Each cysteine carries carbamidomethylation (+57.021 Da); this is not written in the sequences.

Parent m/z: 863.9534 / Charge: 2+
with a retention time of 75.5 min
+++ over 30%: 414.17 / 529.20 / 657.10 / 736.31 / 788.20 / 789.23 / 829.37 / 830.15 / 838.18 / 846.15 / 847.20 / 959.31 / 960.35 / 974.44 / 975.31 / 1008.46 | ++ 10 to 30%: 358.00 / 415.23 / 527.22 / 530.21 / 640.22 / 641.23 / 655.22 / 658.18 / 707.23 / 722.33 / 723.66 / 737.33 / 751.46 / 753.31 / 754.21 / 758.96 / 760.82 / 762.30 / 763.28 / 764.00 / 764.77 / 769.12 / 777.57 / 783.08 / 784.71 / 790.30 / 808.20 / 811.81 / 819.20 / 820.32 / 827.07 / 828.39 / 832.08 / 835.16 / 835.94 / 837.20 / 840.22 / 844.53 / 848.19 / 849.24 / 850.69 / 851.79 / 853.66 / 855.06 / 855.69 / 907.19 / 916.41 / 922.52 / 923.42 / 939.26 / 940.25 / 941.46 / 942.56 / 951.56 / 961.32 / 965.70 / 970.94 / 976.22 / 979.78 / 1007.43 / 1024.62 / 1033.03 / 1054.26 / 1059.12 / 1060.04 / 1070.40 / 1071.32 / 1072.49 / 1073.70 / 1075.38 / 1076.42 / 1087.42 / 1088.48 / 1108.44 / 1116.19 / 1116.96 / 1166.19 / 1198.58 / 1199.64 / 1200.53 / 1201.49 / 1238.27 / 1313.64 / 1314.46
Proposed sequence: LENAVLLWMQDPAAR (prob. 0.99)
Modified residues: none
Formula: C77H123N21O22S
Mass error: +2.9 ppm
Matched intensity: 25%
Bond coverage: 7 of 14
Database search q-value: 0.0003
Labelled peaks: 414.17 (y4) | 529.20 (y5) | 657.10 (y6) | 788.20 (y7) | 974.44 (y8) | 1087.42 (y9) | 527.22 (b5) | 640.22 (b6) | 753.31 (b7) | 1198.58 (b10) | 1313.64 (b11) | 1070.40 (b9 or y9-NH3) | 855.06 (p-H2O 2+) | 415.23 (y4 M+1) | 530.21 (y5 M+1) | 658.18 (y6 M+1) | 789.23 (y7 M+1) | 975.31 (y8 M+1) | 1088.48 (y9 M+1) | 1314.46 (b11 M+1)

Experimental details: The proteins had been digested by trypsin. Fragmentation | CID. Low-resolution MS/MS; allow 0.5 m/z on fragment masses.